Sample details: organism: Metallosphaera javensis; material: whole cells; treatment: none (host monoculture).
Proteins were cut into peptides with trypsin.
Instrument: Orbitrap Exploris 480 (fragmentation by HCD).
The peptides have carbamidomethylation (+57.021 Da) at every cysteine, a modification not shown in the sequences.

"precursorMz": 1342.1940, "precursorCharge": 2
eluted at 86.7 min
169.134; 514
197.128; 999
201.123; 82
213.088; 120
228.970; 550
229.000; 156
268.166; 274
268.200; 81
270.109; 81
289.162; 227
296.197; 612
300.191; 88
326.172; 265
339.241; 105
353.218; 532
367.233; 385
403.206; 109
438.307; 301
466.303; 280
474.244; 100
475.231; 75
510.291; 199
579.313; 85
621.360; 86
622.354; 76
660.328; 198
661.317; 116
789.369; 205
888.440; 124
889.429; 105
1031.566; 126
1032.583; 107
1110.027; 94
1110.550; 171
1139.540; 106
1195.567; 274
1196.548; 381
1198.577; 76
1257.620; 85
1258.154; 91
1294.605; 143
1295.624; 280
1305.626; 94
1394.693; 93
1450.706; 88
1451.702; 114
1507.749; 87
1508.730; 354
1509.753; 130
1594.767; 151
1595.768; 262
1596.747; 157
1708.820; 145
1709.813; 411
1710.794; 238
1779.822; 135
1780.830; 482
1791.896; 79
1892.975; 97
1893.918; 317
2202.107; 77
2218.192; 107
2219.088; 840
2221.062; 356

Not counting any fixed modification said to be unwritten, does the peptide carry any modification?
Nope.

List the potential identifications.
GIPVVPDILANSGGVVGSYVEWANNR (confident, 99%)

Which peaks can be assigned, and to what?
289.162 is y2, 403.206 is y3, 474.244 is y4, 660.328 is y5, 789.369 is y6, 888.440 is y7, 1195.567 is y10, 1294.605 is y11, 1450.706 is y13, 1507.749 is y14, 1594.767 is y15, 1708.820 is y16, 1779.822 is y17, 268.166 is b3, 367.233 is b4, 466.303 is b5, 339.241 is a4, 438.307 is a5, 296.197 is internal-PVV, 326.172 is internal-PDI, 510.291 is internal-PDILA, 621.360 is internal-PVVPDI, 1451.702 is y13 iso1, 1595.768 is y15 iso1

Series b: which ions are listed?
b3, b4 and b5.

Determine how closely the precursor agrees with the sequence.
The deviation from the calculated m/z of 1342.1956 is -1.2 ppm.